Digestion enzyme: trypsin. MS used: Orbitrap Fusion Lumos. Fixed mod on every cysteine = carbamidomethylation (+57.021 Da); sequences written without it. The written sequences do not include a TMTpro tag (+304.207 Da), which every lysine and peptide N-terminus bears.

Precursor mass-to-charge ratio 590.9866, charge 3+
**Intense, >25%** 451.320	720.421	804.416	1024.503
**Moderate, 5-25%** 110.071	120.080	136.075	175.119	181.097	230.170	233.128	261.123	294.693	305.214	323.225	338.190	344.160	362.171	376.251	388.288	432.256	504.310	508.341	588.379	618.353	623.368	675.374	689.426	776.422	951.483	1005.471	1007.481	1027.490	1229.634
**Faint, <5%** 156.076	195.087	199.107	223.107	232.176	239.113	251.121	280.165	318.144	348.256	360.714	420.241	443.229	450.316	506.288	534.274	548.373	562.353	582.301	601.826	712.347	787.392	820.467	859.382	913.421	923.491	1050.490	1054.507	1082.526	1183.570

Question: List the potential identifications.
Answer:
  AQNGEFMTHK	secure, 99%

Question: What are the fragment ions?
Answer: Imm-H (110.071) | Imm-F (120.080) | int TH (239.113) | y2++ (294.693) | tag ion (305.214) | a1 (348.256) | b1 (376.251) | y1 (451.320) | b2 (504.310) | y2 (588.379) | b3 (618.353) | b4 (675.374) | y3 (689.426) | a5 (776.422) | b5-NH3 (787.392) | b5 (804.416) | y4 (820.467) | a6 (923.491) | b6 (951.483) | b7 (1082.526) | b8 (1183.570)

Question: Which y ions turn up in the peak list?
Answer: y1, y2, y3 and y4.

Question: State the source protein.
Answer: Caldesmon 1 (Cald1, E9QA15), residues 470 to 479.